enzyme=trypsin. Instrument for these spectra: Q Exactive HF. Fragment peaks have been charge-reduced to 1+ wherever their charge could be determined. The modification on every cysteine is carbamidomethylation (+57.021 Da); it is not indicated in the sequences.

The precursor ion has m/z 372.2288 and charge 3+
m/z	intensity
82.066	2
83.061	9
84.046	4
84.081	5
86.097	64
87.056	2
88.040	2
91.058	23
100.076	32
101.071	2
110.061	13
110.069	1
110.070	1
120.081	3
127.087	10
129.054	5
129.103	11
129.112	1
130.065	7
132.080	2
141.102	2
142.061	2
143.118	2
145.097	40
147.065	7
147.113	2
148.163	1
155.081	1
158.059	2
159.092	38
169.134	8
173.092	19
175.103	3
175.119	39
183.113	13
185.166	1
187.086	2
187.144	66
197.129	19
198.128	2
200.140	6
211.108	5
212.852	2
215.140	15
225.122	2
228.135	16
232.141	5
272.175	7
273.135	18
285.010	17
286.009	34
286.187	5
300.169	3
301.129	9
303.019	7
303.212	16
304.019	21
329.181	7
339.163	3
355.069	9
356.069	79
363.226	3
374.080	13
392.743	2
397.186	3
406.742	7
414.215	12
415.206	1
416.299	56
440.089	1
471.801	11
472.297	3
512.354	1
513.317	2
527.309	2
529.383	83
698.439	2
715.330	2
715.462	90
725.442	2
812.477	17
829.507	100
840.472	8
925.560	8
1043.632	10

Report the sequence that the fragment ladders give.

Precursor at m/z 372.2288 and 3+, hence neutral mass 1113.665 Da.

From a start of water plus a proton (19.018), the y ions read from the C-terminal end:
y1 175.119: +156.101 = R
y2 303.212: +128.093 = K
y3 416.299: +113.087 = L/I
y4 529.383: +113.084 = L/I
y5 715.462: +186.079 = W
y6 829.507: +114.045 = N
y8 1043.632: +214.125 = perhaps L/I + T (order unknown)
Last y ion to whole peptide (MH+): 71.04 = A

Reading from the N-terminal end, the b series starts at a proton (1.007):
b2 173.092: +172.085 = perhaps A + T (order unknown)
b 812.477: +639.385 = a gap, not read here
Last b ion to whole peptide (MH+, less water): 284.18 = perhaps K + R (order unknown)

Between the cleavages of b 173.092 and y 1043.632, by the precursor mass: 101.04 = T
Between the cleavages of b 173.092 and y 829.507, by the precursor mass: 113.08 = L/I

The match is the peptide ATLNWLIKR. Its calculated mass is 1113.666 Da. Note that the steps do not separate L from I.

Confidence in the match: confident
Identified fragments:
y1	175.119
y2	303.212
y3	416.299
y4	529.383
y5	715.462
y6	829.507
y7++	471.801
y8	1043.632
b2	173.092
b7	812.477
y2-NH3	286.187
y3-NH3++	200.140
y4-NH3	512.354
y5-NH3	698.439
y6-NH3++	406.742
y7-NH3	925.560
y8-H2O++	513.317
b2-H2O	155.081
a2	145.097
internal TL-CO	187.144
internal TL-H2O	197.129
internal TL	215.140
internal LN	228.135
internal WL-CO	272.175
internal NW-CO	273.135
internal WL	300.169
internal NW	301.129
internal TLN	329.181
internal LNW	414.215
immonium K-NH3	84.081
immonium L/I	86.097
immonium N	87.056
immonium W	159.092